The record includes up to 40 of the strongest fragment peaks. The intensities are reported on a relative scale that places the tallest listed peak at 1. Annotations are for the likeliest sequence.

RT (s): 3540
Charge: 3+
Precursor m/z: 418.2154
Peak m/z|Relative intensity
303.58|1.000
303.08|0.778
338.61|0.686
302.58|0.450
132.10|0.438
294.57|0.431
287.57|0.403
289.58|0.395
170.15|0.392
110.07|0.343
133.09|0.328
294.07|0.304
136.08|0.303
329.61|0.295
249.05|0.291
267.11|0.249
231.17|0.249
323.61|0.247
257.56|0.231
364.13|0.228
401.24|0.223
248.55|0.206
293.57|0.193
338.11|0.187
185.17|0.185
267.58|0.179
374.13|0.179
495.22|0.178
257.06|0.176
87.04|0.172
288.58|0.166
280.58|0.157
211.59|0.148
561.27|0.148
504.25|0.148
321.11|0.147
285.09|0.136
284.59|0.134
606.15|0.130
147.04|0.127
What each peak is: 132.10 is y1 +L; 267.11 is b2 +HE; 495.22 is b4 +LD; 504.25 is b8++; 561.27 is b9++ +N; 110.07 is immonium H
Top candidate: HELDLRENNL
Chance of being right: 90%
Modifications: none; Elemental formula: C52H85N17O19; Calculated monoisotopic mass: 1251.6208 Da; Bonds covered: 4 of 9; Precursor neutral mass: 1251.624 Da

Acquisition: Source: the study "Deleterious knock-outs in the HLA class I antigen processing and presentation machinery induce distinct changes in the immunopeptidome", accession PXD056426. Sampled organism(s): Homo sapiens. Experimental condition: strain: HAP1; material: cultured cells; extract: HLA class I immunopeptides (W6/32 immunoprecipitation). Enzyme: none (no digestion step). Precursors were fragmented using HCD; instrument: Q Exactive HF.